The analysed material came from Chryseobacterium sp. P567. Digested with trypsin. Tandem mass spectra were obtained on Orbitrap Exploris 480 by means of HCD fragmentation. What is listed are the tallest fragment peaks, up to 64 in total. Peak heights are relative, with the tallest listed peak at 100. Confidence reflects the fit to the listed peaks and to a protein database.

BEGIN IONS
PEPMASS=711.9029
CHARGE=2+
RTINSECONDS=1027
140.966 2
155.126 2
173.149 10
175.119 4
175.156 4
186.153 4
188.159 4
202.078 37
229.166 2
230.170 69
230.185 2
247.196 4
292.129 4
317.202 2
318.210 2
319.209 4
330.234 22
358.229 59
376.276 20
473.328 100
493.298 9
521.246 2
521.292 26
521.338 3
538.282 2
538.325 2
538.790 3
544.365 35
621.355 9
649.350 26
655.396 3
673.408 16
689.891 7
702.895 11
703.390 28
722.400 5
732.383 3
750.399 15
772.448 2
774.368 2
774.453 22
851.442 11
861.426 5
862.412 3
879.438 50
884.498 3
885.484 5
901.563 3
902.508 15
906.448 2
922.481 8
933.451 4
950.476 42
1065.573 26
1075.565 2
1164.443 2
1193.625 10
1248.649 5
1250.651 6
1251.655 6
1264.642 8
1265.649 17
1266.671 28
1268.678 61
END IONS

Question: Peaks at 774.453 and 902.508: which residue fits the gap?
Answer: Observed difference: 128.055. Matching residue: glutamine (Q). Residue mass: 128.059.

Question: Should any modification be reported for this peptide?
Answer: Yes, a TMT 6/10/11-plex tag on the N-terminus and a TMT 6/10/11-plex tag on K8.

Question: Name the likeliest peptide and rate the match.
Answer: [TMT6plex]-QYQTEAPK[TMT6plex] (99%)

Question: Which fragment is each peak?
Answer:
ion	m/z
whole tag	230.170
int. YQ	292.129
a1	330.234
b1	358.229
y1	376.276
y2	473.328
a2	493.298
b2	521.292
y3	544.365
a3	621.355
b3	649.350
y4-H2O	655.396
y4	673.408
prec-H2O²⁺	702.895
prec-NH3²⁺	703.390
a4	722.400
b4-H2O	732.383
b4	750.399
y5	774.453
a5	851.442
b5-H2O	861.426
b5-NH3	862.412
b5	879.438
y6-H2O	884.498
y6-NH3	885.484
y6	902.508
a6	922.481
b6-NH3	933.451
b6	950.476
y7	1065.573

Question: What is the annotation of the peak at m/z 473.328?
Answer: The signal at m/z 473.328 corresponds to y2, namely the last 2 residues (PK), charge 1+.

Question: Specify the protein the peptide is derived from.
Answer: OmpH family outer membrane protein (EU348_12730, A0A411DNX3, Chryseobacterium indologenes), residues 71 to 78.

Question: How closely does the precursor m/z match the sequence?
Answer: Referenced to the computed m/z of 711.9033, the error is -0.5 ppm.

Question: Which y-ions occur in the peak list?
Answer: y1, y2, y3, y4, y5, y6 and y7.